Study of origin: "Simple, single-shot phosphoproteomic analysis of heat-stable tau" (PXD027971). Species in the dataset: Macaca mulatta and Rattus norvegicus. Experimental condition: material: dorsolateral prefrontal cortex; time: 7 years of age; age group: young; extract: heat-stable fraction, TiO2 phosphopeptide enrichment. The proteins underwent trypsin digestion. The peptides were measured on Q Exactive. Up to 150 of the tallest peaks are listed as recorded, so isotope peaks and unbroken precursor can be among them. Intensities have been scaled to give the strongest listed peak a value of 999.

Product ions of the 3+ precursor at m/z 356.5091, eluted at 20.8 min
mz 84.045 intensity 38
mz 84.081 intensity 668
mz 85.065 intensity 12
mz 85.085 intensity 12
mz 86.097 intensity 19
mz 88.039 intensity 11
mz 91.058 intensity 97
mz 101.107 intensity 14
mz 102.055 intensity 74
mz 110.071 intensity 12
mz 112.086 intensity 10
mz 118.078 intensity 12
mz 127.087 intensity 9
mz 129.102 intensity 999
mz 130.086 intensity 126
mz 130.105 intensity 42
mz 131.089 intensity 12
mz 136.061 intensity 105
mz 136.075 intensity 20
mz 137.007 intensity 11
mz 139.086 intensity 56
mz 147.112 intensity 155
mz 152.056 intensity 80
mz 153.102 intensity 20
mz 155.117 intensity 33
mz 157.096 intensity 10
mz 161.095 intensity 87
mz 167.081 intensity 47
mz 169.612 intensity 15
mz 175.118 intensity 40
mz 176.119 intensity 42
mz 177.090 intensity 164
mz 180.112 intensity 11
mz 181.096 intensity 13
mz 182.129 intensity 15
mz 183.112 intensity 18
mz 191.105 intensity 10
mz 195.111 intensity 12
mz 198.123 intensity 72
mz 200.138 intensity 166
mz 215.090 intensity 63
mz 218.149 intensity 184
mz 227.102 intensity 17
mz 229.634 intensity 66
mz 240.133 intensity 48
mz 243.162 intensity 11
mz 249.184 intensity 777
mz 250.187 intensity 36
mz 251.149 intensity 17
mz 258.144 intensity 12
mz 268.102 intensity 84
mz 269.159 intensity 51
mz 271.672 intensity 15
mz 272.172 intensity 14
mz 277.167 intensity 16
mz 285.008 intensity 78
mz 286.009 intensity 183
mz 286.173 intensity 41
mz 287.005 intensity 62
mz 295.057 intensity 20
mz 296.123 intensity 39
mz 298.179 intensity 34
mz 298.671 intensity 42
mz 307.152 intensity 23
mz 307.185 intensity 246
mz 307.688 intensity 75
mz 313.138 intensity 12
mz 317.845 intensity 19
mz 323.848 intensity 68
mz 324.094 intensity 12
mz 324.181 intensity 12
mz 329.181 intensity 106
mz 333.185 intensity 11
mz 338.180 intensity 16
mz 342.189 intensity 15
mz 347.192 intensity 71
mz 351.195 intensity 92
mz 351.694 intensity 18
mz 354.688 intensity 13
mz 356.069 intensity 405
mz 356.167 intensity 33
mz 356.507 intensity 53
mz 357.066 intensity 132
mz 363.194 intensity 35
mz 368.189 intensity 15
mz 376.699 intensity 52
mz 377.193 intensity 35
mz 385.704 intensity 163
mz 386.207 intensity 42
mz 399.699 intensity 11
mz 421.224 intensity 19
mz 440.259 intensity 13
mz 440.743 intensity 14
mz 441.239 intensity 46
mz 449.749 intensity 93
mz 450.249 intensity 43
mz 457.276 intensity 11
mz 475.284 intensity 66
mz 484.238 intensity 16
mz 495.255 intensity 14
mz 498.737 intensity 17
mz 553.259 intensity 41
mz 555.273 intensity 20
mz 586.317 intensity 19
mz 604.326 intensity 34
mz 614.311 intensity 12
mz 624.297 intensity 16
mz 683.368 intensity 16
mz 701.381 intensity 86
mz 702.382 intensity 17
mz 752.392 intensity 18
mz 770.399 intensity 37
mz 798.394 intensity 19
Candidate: AKS(ph)PEKEAK (99%)
Mods: phosphorylation on S3
Calculated monoisotopic mass: 1066.5060 Da
Mass error: -0.5 ppm
Matched intensity: 50%
Backbone bonds with an ion: 8 of 8
Order not shown by the fragments: none
Marked peaks:
immonium E-H2O 84.05
immonium K-NH3 84.08
immonium K-NH3 iso1 85.09
immonium K 101.11
immonium E 102.06
y1-H2O 129.10
y1-NH3 130.09
y1-H2O iso1 130.11
y1-NH3 iso1 131.09
y1 147.11
b2-H2O 182.13
b2-NH3 183.11
b2 200.14
y2 218.15
y4-NH3(2+) 229.63
b3-H3PO4 269.16
prec-H3PO4(3+) 323.85
prec-H3PO4(3+) iso1 324.18
y3-H2O 329.18
y6-H2O(2+) 342.19
y3 347.19
y6(2+) 351.20
y6(2+) iso1 351.69
prec(3+) 356.51
b7-H3PO4(2+) 376.70
y7-H3PO4(2+) 385.70
y7-H3PO4(2+) iso1 386.21
y8-H3PO4(2+) 449.75
y8-H3PO4(2+) iso1 450.25
y4-H2O 457.28
y4 475.28
internal-PEKE 484.24
b5-H3PO4 495.26
y8(2+) 498.74
internal-PEKEA 555.27
y5-H2O 586.32
y5 604.33
y6-H2O 683.37
y6 701.38
y6 iso1 702.38
b7-H3PO4 752.39
y7-H3PO4 770.40